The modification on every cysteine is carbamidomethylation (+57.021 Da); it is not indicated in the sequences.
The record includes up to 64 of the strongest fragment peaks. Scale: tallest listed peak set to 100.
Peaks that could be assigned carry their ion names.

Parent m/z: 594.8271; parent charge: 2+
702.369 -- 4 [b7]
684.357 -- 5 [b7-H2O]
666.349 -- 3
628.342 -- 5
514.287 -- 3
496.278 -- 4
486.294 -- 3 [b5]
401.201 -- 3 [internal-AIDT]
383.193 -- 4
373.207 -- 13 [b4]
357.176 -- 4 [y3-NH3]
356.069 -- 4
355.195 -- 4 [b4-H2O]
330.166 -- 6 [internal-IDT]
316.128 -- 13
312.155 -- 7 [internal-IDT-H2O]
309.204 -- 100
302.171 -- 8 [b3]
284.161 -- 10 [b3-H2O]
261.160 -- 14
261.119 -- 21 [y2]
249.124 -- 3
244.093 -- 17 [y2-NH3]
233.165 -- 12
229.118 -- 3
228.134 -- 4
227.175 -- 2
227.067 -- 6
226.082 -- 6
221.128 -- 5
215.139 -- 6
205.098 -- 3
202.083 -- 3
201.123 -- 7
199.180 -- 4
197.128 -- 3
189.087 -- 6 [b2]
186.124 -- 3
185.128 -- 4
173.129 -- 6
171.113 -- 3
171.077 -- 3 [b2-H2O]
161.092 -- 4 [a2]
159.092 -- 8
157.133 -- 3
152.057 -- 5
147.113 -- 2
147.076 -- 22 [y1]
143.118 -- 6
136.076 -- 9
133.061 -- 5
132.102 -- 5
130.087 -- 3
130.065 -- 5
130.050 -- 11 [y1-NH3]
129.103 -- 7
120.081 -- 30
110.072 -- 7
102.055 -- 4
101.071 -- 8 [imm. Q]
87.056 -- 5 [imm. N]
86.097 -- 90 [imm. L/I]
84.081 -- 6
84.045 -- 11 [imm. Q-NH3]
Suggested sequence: TSIAIDTIINQ
Confidence in the match: 99%
Explained intensity: 44%
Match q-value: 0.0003
Specificity: one end was not made by the enzyme

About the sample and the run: Sample organism: Mus musculus. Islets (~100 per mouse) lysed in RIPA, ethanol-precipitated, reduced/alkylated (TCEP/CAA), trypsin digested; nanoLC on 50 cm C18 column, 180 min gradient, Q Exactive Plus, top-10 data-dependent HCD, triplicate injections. The sample: strain: NOD; material: pancreatic islets. The proteins had been digested by trypsin. The peak lists were processed by MaxQuant, which moves fragments of known charge to their 1+ m/z.